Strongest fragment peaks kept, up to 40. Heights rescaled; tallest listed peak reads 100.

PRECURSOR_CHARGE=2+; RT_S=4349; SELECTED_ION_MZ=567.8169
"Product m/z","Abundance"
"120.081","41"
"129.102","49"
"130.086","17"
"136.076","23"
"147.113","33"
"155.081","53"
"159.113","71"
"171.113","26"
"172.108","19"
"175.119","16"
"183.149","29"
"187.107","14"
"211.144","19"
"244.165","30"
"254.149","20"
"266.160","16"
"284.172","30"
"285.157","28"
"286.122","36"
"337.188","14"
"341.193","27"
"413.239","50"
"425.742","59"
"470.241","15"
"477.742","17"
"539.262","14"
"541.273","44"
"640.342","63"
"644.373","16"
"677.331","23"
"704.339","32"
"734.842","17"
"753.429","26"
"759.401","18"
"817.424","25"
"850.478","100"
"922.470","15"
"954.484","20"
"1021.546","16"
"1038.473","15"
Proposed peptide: LGNPLVAEHGK (fairly high)
Mods: none; Formula: C50H83N15O15; Intensity explained: 47%; Cleavages seen: 9 of 10; Observed mass: 1133.619 Da; Order not shown by the fragments: H9-G10
Identified fragments: y1+ at 147.113 | y3+ at 341.193 | y4+ at 470.241 | y5+ at 541.273 | y6+ at 640.342 | y7+ at 753.429 | y8+ at 850.478 | y8++ at 425.742 | y10+ at 1021.546 | b2+ at 171.113 | b3+ at 285.157 | y1-H2O+ at 129.102 | y1-NH3+ at 130.086 | y2-NH3+ at 187.107 | int LVAE at 413.239

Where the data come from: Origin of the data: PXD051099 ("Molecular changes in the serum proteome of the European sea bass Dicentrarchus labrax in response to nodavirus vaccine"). The specimen is from Dicentrarchus labrax. Recorded for this sample: material: blood serum. Enzyme used for proteolysis: trypsin. Tandem mass spectra were obtained on Orbitrap Exploris 480.